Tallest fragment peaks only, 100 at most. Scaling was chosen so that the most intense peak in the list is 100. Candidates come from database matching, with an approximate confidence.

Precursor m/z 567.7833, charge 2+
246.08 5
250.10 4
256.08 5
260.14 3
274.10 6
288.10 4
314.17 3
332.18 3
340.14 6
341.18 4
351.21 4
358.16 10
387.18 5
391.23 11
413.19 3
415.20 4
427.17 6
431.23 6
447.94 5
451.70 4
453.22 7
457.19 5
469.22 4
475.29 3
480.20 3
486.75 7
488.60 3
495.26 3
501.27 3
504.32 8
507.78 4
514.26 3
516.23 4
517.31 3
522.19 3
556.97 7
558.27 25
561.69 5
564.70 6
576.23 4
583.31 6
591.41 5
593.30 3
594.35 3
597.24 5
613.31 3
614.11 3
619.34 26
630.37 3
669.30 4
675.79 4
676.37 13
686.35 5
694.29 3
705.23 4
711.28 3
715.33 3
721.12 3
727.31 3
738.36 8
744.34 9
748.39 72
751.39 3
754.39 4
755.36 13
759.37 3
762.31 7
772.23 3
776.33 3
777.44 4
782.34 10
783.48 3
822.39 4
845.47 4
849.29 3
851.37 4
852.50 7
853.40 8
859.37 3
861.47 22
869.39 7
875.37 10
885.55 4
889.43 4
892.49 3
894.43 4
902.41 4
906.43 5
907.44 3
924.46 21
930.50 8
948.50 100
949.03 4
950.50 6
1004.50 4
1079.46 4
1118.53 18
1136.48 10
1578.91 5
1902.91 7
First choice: GESLEDLMKL [0.99]
Error: -10.4 ppm | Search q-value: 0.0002 | Precursor neutral mass: 1133.552 Da | Order not fixed by the main ion series: G1-E2, K9-L10
Fragment ions: 948.50 y8, 748.39 y6, 619.34 y5, 861.47 y7, 391.23 y3, 875.37 b8, 358.16 int LED, 744.34 b7, 504.32 y4, 930.50 y8-H2O, 340.14 int LED-H2O, 431.23 y7(2+), 274.10 b3, 387.18 b4, 256.08 b3-H2O, 516.23 b5

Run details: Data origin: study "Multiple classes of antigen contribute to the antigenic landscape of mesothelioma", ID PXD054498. The sample was obtained from Homo sapiens. Sample conditions: material: pleural effusion cells; clinical group: epithelioid malignant pleural mesothelioma; extract: HLA class I peptides (W6/32 immunoprecipitation). The peptides were not produced by a protease digestion step. Acquisition instrument: Bruker Daltonics timsTOF series.